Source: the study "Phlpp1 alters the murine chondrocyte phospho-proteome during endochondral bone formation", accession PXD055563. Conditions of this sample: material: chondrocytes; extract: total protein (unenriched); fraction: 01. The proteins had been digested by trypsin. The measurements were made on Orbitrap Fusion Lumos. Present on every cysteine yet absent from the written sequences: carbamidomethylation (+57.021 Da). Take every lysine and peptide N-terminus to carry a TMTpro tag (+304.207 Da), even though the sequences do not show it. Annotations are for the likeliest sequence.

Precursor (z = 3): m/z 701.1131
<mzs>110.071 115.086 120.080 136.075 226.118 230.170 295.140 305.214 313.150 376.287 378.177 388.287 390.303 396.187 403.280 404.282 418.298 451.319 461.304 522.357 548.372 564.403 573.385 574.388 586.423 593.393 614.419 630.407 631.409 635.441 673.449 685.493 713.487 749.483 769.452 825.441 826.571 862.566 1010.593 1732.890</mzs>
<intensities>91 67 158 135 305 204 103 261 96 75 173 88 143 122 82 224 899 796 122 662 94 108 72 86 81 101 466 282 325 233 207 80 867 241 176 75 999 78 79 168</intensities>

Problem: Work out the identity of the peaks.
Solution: internal PQ at 226.118 | internal PQS-18 at 295.140 | cleaved tag at 305.214 | internal PQS at 313.150 | a(1) at 390.303 | b(1) at 418.298 | y(1) at 451.319 | y(2) at 522.357 | a(3) at 586.423 | b(3) at 614.419 | y(3) at 635.441 | a(4) at 685.493 | b(4) at 713.487 | y(4) at 749.483 | b(5) at 826.571 | y(5) at 862.566

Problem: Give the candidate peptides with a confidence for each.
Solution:
  LPVVLPQSTLNLAK (secure, 99%)

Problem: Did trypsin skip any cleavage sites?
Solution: Missed cleavages: none.